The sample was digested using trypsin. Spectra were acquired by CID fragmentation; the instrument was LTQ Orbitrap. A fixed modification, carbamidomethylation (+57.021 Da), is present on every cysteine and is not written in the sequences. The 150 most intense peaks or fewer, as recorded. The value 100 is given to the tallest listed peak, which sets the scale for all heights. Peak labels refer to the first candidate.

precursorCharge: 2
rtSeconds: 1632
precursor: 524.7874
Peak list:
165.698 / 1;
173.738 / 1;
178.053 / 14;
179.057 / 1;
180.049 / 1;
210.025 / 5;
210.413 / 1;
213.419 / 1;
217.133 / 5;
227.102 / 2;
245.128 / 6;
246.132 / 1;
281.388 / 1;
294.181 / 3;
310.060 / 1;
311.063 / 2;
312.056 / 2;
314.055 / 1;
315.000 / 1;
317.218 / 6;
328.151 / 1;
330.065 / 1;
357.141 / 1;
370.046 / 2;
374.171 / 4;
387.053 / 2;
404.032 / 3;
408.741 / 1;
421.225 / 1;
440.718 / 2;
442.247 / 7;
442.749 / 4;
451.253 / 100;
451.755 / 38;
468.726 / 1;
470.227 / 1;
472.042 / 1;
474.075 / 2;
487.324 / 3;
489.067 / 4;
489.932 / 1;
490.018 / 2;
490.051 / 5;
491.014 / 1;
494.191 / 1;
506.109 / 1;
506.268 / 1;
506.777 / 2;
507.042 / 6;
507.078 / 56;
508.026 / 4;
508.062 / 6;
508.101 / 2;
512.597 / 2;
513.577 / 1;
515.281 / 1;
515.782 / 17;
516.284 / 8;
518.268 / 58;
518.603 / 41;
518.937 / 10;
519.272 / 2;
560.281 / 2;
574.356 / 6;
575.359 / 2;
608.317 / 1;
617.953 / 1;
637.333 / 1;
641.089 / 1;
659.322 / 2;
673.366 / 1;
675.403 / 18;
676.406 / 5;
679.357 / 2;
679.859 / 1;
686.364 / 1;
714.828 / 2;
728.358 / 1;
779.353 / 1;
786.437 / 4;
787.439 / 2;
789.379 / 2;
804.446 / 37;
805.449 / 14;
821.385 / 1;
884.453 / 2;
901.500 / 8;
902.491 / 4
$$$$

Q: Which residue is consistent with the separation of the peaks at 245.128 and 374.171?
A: The two peaks differ by 129.043; this matches glutamate (E), residue mass 129.043.

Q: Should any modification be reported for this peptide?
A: Negative.

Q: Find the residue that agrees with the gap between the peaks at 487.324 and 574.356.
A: The match is serine (S): gap 87.032, residue mass 87.032.

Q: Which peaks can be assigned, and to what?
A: 317.218 = y3 +GIK, 487.324 = y5 +GI, 574.356 = y6 +S, 675.403 = y7 +T, 804.446 = y8 +E, 901.500 = y9 +P, 451.253 = y9++, 245.128 = b2 +FP, 374.171 = b3 +E, 789.379 = b8, 786.437 = y8-H2O, 442.247 = y9-H2O++, 884.453 = b9-H2O, 217.133 = a2, 515.782 = parent-H2O++, 227.102 = int PE, 328.151 = int PET, 246.132 = b2 isotope, 442.749 = y9-H2O++ isotope, 451.755 = y9++ isotope, 516.284 = parent-H2O++ isotope, 575.359 = y6 isotope, 676.406 = y7 isotope, 787.439 = y8-H2O isotope, 805.449 = y8 isotope

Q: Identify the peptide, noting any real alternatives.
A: FPETSGIGIK (99%)

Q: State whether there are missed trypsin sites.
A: Zero.